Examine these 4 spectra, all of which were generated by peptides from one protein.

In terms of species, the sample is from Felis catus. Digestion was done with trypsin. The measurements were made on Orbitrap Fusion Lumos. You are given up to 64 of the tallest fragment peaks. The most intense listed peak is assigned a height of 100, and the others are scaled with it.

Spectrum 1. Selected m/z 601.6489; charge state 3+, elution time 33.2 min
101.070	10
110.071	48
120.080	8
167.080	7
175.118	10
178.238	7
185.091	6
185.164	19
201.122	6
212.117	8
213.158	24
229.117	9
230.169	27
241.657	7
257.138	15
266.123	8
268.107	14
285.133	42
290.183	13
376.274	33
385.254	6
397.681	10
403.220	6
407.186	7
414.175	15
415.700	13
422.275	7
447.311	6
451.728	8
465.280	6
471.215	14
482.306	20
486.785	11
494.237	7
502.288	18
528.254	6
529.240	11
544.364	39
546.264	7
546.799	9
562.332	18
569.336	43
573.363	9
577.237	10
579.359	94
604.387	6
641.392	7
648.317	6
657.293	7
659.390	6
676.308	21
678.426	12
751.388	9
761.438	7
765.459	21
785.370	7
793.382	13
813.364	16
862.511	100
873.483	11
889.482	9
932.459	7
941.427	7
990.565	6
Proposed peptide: FHEYVHQPSVPPPLR
Match probability: 99%
Fragment assignments: 101.070 immonium Q, 110.071 immonium H, 120.080 immonium F, 167.080 int(PS-H2O), 175.118 y1, 185.091 int(PS), 241.657 y4++, 257.138 a2, 266.123 int(HQ), 285.133 b2, 290.183 y5++, 385.254 y3, 407.186 b6++, 414.175 b3, 465.280 y4-NH3, 471.215 b7++, 482.306 y4, 486.785 y9-H2O++, 528.254 int(YVHQ), 529.240 int(HEYV), 562.332 y5-NH3, 577.237 b4, 579.359 y5, 676.308 b5, 678.426 y6, 751.388 y13-NH3++, 765.459 y7, 785.370 a6, 813.364 b6, 862.511 y8, 941.427 b7, 990.565 y9

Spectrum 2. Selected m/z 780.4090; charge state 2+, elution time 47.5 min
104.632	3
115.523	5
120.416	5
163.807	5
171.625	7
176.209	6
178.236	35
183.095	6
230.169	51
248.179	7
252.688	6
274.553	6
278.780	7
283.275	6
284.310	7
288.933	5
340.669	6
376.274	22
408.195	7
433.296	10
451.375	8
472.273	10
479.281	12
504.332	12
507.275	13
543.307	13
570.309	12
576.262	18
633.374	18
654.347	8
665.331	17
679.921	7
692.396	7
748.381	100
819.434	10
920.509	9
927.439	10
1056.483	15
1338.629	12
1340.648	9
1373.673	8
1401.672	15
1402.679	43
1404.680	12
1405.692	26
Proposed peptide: [+229.1629]-GGYFSGEQ[+0.9840]AGK[+229.1629]
Match probability: 99%
Fragment assignments: 230.169 tag ion, 376.274 y1, 433.296 y2, 479.281 a3, 504.332 y3, 507.275 b3, 633.374 y4, 654.347 b4, 819.434 y6, 927.439 b7, 1056.483 b8

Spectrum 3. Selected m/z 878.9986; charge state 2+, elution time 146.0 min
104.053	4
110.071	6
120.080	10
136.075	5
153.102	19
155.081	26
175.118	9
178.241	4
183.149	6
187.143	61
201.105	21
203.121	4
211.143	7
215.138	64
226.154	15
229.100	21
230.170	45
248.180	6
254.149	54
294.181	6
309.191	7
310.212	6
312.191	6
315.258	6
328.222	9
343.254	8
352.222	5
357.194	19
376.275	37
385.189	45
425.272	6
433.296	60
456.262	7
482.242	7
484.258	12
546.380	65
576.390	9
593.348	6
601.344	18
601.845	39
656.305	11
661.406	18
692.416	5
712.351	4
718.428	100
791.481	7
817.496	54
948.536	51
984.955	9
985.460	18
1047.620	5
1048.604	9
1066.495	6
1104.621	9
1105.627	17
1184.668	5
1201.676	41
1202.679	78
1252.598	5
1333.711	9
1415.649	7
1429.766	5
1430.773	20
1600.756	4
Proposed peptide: TLLPMPGVMVGDIGK[+229.1629]
Match probability: 99%
Fragment assignments: 104.053 immonium M, 155.081 int(PG), 183.149 int(LP-CO), 187.143 a2, 201.105 int(PM-CO), 211.143 int(LP), 215.138 b2, 229.100 int(PM), 230.170 tag ion, 254.149 int(PGV), 310.212 b3-H2O, 328.222 b3, 376.275 y1, 385.189 int(MPGV), 425.272 b4, 433.296 y2, 482.242 int(PMPGV), 484.258 int(PGVMV), 546.380 y3, 601.344 y10++, 661.406 y4, 718.428 y5, 817.496 y6, 948.536 y7, 1104.621 y9, 1201.676 y10, 1429.766 y12

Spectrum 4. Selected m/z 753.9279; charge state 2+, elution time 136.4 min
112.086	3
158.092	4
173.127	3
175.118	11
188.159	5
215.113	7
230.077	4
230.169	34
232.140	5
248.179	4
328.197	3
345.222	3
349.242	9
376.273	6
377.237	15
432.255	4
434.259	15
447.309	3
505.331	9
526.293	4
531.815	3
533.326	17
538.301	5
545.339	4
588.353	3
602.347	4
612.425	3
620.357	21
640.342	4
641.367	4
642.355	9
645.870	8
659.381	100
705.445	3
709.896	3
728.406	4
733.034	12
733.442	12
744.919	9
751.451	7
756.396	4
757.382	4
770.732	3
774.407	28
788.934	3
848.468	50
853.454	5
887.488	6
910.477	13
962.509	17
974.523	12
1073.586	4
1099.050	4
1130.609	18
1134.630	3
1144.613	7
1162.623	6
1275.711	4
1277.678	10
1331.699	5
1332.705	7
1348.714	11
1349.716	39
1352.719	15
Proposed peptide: [+229.1629]-FGVSLN[+0.9840]NLSIGR
Match probability: 99%
Fragment assignments: 112.086 immonium R-NH3, 158.092 y1-NH3, 175.118 y1, 215.113 y2-NH3, 230.077 int(N[+0.9840]N), 230.169 tag ion, 232.140 y2, 328.197 y3-NH3, 345.222 y3, 349.242 a1, 377.237 b1, 432.255 y4, 434.259 b2, 505.331 a3, 533.326 b3, 545.339 y5, 602.347 b4-H2O, 620.357 b4, 641.367 y6-H2O, 642.355 y6-NH3, 659.381 y6, 705.445 a5, 733.442 b5, 744.919 precursor-H2O++, 756.396 y7-H2O, 757.382 y7-NH3, 774.407 y7, 848.468 b6, 887.488 y8, 962.509 b7, 974.523 y9, 1073.586 y10, 1130.609 y11, 1134.630 a9, 1144.613 b9-H2O, 1162.623 b9, 1275.711 b10

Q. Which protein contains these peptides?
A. Acyl-coenzyme A oxidase (ACOX3, A0ABI7Z2U2).

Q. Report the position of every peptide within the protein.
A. TLLPMPGVMVGDIGK (235-249), FGVSLNNLSIGR (297-308), FHEYVHQPSVPPPLR (571-585), GGYFSGEQAGK (610-620).

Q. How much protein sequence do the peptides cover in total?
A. Coverage by residue: 53 of 700 (8%).